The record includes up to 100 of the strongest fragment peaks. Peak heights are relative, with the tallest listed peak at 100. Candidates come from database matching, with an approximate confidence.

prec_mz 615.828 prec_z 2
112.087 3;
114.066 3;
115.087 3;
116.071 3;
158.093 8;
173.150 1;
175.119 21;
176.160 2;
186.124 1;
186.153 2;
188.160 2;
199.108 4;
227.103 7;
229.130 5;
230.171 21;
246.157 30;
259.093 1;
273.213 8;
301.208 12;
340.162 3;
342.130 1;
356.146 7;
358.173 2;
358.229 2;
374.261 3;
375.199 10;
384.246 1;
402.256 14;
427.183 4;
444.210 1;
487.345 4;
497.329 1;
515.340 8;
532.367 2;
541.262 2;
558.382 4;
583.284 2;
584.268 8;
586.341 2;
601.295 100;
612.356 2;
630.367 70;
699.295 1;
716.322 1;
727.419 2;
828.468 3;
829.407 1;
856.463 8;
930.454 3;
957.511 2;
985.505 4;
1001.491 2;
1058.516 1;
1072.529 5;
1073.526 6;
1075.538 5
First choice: (+229.16)-ATIDPEEAR
Estimated confidence: confident
Runners-up: -
Modified residues: a TMT 6/10/11-plex tag on the N-terminus
Molecular formula: C49[13C]4H88N13[15N]O19
Calculated monoisotopic mass: 1229.6455 Da
Backbone bonds with an ion: 8 of 8
Taxon: Saccharomyces cerevisiae
Observed mass: 1229.641 Da
Termini: one end was not made by the enzyme
Residues the ladder does not order: none
Annotation:
y5 601.295
b4 630.367
y2 246.157
y1 175.119
intact tag 230.171
b2 402.256
b1 301.208
y3 375.199
y5-NH3 584.268
b6 856.463
b3 515.340
a1 273.213
y1-NH3 158.093
PE internal 227.103
PEE internal 356.146
y2-NH3 229.130
b7 985.505
a3 487.345
PEEA internal 427.183
PE-CO internal 199.108
a2 374.261
y8 930.454
a6 828.468
imm. R-NH3 112.087
y5-H2O 583.284
a7 957.511
b4-H2O 612.356
y3-NH3 358.173
b5 727.419
y6 716.322
y6-NH3 699.295
b2-H2O 384.246
y7 829.407
EE internal 259.093
DPE internal 342.130
b3-H2O 497.329

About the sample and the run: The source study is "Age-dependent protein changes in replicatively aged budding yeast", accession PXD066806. Organism of origin: Saccharomyces cerevisiae. Nuclei isolated with a kit, bead-beaten in urea buffer, reduced, alkylated, methanol/chloroform precipitated, trypsin digested, C18 desalted, TMT labelled and pooled; nano C18 LC, 2 h gradient, Q Exactive HF-X, HCD MS2. Sample details: strain: BY4743 (diploid); material: isolated nuclei. Proteins were proteolysed with trypsin.